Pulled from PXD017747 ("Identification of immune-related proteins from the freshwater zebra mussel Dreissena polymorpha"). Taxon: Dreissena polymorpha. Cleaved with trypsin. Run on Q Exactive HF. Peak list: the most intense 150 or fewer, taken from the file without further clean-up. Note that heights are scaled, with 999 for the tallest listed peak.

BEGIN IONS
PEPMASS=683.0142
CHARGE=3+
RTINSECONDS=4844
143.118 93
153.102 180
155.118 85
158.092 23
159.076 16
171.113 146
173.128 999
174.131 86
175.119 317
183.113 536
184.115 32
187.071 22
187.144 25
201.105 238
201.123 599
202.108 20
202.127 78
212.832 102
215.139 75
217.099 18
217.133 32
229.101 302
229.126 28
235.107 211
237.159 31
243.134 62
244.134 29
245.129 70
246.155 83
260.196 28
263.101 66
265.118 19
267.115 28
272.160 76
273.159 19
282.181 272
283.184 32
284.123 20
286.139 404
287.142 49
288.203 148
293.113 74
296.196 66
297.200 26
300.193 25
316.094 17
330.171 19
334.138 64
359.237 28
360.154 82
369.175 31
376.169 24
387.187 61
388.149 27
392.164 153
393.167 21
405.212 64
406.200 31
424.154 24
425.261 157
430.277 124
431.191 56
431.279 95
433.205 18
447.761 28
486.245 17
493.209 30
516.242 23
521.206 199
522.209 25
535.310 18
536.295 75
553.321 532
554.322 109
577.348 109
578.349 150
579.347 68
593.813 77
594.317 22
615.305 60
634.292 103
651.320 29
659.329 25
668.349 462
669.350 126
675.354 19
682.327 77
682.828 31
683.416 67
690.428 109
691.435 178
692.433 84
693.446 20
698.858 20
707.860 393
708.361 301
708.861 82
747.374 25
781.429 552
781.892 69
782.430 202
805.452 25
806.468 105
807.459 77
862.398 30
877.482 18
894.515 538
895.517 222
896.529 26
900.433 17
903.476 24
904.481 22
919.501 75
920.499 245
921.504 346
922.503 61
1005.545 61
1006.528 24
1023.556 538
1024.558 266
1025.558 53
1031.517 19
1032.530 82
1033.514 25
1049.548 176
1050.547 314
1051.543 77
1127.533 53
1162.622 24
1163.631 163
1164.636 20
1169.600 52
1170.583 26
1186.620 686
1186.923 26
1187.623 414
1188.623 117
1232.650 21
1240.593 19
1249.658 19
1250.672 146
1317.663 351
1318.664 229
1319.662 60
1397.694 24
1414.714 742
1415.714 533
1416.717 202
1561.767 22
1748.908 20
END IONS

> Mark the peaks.
143.118 int(VA-CO)
158.092 y1-NH3
159.076 int(AD-CO)
171.113 int(VA)
173.128 a2
174.131 a2 iso1
175.119 y1
183.113 b2-H2O
184.115 b2-H2O iso1
187.071 int(AD)
201.105 int(PM-CO)
201.123 b2
202.108 int(PM-CO) iso1
202.127 b2 iso1
215.139 int(EL-CO)
217.133 int(FP-CO)
229.101 int(PM)
235.107 int(DF-CO)
243.134 int(EL)
245.129 int(FP)
263.101 int(DF)
265.118 int(YE-CO)
272.160 int(TVA)
282.181 b3-H2O
283.184 b3-H2O iso1
286.139 int(VAD)
287.142 int(VAD) iso1
288.203 y2
293.113 int(YE)
300.193 b3
334.138 int(ADF)
360.154 int(DFP)
376.169 int(FPM)
387.187 int(TVAD)
392.164 int(PMY)
393.167 int(PMY) iso1
406.200 int(YEL)
424.154 int(MYE)
425.261 y3
431.191 int(ADFP)
433.205 int(VADF)
447.761 y7++
521.206 int(PMYE)
522.209 int(PMYE) iso1
535.310 y4-H2O
536.295 y4-NH3
553.321 y4
554.322 y4 iso1
593.813 y9++
594.317 y9++ iso1
634.292 int(PMYEL)
651.320 y5-NH3
659.329 y10++
668.349 y5
669.350 y5 iso1
698.858 y11-H2O++
707.860 y11++
708.361 y11++ iso1
708.861 y11++ iso2
747.374 int(PMYELL)
781.429 y6
782.430 y6 iso1
877.482 y7-NH3
894.515 y7
895.517 y7 iso1
1005.545 y8-H2O
1006.528 y8-NH3
1023.556 y8
1024.558 y8 iso1
1025.558 y8 iso2
1169.600 y9-NH3
1186.620 y9
1187.623 y9 iso1
1188.623 y9 iso2
1317.663 y10
1318.664 y10 iso1
1319.662 y10 iso2
1397.694 y11-NH3
1414.714 y11
1415.714 y11 iso1
1416.717 y11 iso2

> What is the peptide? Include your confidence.
1. VTVADFPMYELLDQHIR (confidence 99%)

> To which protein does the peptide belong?
glutathione transferase (DPMN_000405, A0A9D4MI64), residues 154 to 170 (shared; other genes: 2).

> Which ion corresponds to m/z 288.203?
That's y2 at m/z 288.203, in other words the last 2 residues (IR), charge 1+.

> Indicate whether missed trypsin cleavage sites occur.
No, none.

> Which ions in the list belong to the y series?
y1, y2, y3, y4, y5, y6, y7, y8, y9, y10 and y11.